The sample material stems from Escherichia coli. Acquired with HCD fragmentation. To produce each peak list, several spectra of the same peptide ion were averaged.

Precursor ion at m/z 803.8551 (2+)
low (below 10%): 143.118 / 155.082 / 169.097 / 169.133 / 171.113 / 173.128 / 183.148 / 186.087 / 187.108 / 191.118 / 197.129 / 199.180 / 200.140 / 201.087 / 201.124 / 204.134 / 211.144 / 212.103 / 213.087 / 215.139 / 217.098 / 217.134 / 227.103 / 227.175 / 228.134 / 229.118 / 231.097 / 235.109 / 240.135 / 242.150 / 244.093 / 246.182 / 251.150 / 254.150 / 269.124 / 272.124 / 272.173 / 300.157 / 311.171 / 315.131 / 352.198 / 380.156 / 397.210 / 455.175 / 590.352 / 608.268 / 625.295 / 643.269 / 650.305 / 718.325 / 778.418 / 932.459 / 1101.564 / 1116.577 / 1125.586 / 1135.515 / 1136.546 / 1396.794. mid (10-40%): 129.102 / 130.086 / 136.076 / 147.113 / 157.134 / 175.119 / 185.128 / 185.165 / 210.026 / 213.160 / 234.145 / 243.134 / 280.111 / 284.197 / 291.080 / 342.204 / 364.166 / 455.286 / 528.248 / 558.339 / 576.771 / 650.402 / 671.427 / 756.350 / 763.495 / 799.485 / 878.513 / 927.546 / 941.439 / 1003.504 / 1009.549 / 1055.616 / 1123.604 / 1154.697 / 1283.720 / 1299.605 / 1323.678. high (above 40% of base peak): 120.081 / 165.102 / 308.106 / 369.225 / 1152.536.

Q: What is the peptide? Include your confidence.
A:
1) FC[Carbamidomethyl]FPNGQLDMYSK (high, 99%)

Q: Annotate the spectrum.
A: 120.081 [immonium F] | 129.102 [y(1)-H2O+] | 130.086 [y(1)-NH3+] | 136.076 [immonium Y] | 147.113 [y(1)+] | 234.145 [y(2)+] | 269.124 [internal PNG] | 280.111 [a(2)+] | 308.106 [b(2)+] | 397.210 [y(3)+] | 455.175 [b(3)+] | 528.248 [y(4)+] | 576.771 [y(10)++] | 625.295 [internal PNGQLD] | 643.269 [y(5)+] | 650.305 [y(11)++] | 941.439 [y(8)+] | 1135.515 [y(10)-NH3+] | 1152.536 [y(10)+] | 1299.605 [y(11)+]